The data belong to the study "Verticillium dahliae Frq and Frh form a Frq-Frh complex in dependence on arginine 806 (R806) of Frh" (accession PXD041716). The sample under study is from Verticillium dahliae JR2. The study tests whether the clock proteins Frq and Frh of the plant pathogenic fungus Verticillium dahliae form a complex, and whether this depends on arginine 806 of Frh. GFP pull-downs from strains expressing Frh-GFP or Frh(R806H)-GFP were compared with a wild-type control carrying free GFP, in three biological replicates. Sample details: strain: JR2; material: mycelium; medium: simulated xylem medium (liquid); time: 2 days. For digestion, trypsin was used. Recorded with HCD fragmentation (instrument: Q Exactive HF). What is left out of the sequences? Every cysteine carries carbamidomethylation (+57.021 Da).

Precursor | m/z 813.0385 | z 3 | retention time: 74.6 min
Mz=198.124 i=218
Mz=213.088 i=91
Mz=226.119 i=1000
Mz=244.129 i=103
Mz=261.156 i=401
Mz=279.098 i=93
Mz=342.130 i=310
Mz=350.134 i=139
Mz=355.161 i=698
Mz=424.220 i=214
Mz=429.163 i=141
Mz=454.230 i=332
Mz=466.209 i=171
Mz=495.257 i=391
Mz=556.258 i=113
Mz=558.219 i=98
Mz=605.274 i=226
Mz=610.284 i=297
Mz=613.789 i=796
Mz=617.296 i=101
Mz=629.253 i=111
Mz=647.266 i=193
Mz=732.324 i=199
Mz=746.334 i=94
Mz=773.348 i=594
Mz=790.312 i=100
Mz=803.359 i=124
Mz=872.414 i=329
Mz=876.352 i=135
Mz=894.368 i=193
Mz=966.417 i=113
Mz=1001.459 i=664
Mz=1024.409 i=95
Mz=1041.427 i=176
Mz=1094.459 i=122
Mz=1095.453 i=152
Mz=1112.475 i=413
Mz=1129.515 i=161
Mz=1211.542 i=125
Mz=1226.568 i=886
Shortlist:
1) FGFNPDESFAVPQEVYDAYNK: 99%
Chemical formula: C113H153N25O36 | Calculated monoisotopic mass: 2436.0910 Da | Error: +1.1 ppm | Taxon: Verticillium dahliae | Observed mass: 2436.094 Da
Peak annotations:
Mz=198.124 i=218 ann=int. PQ-CO
Mz=213.088 i=91 ann=int. PD
Mz=226.119 i=1000 ann=int. PQ
Mz=244.129 i=103 ann=y2-NH3
Mz=261.156 i=401 ann=y2
Mz=279.098 i=93 ann=int. YD
Mz=342.130 i=310 ann=int. PDE
Mz=350.134 i=139 ann=int. YDA
Mz=355.161 i=698 ann=int. PQE
Mz=424.220 i=214 ann=y3
Mz=429.163 i=141 ann=int. PDES
Mz=454.230 i=332 ann=int. VPQE
Mz=466.209 i=171 ann=b4
Mz=495.257 i=391 ann=y4
Mz=556.258 i=113 ann=y9-H2O++
Mz=558.219 i=98 ann=unassigned
Mz=605.274 i=226 ann=y10-NH3++
Mz=610.284 i=297 ann=y5
Mz=613.789 i=796 ann=y10++
Mz=617.296 i=101 ann=int. PQEVY
Mz=629.253 i=111 ann=unassigned
Mz=647.266 i=193 ann=int. PDESFA
Mz=732.324 i=199 ann=int. PQEVYD
Mz=746.334 i=94 ann=unassigned
Mz=773.348 i=594 ann=y6
Mz=790.312 i=100 ann=b7-NH3
Mz=803.359 i=124 ann=unassigned
Mz=872.414 i=329 ann=y7
Mz=876.352 i=135 ann=b8-H2O
Mz=894.368 i=193 ann=b8
Mz=966.417 i=113 ann=unassigned
Mz=1001.459 i=664 ann=y8
Mz=1024.409 i=95 ann=b9-NH3
Mz=1041.427 i=176 ann=b9
Mz=1094.459 i=122 ann=b10-H2O
Mz=1095.453 i=152 ann=b10-NH3
Mz=1112.475 i=413 ann=b10
Mz=1129.515 i=161 ann=y9
Mz=1211.542 i=125 ann=b11
Mz=1226.568 i=886 ann=y10